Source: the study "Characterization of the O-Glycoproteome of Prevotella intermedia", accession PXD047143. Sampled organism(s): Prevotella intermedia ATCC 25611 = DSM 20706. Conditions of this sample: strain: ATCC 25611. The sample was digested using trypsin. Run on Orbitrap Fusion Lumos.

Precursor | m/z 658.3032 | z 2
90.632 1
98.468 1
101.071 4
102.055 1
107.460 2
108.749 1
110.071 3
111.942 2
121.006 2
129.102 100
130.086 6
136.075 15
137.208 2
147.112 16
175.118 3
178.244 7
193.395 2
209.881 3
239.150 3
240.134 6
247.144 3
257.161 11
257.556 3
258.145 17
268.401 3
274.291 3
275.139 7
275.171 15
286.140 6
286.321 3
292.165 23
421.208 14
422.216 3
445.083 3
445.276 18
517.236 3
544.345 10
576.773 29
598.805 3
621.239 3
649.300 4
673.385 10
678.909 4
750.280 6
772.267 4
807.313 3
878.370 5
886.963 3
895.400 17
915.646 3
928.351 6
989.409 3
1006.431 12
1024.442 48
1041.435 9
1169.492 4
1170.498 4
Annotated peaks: 147.112 y_1, 275.171 y_2, 445.276 y_4, 544.345 y_5, 673.385 y_6, 895.400 y_7, 1024.442 y_8, 576.773 y_9^2, 292.165 b_2, 421.208 b_3, 772.267 b_5, 928.351 b_7, 1041.435 b_8, 1169.492 b_9, 129.102 y_1-H2O, 130.086 y_1-NH3, 257.161 y_2-H2O, 258.145 y_2-NH3, 878.370 y_7-NH3, 1006.431 y_8-H2O, 275.139 b_2-NH3, 649.300 precursor-H2O^2, 286.140 int EVG, 101.071 Q immonium, 102.055 E immonium, 136.075 Y immonium, 1170.498 b_9 isotope
Rank 1: YKEC[Cysteinyl]EVGIQK
Chance of being right: 0.90
Close rivals: none in contention
Chemical formula: C55H90N14O19S2; Theoretical neutral mass: 1314.5948 Da; Error: -2.2 ppm; Intensity explained: 82%; Bonds covered: 9 of 9; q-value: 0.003; Neutral mass: 1314.592 Da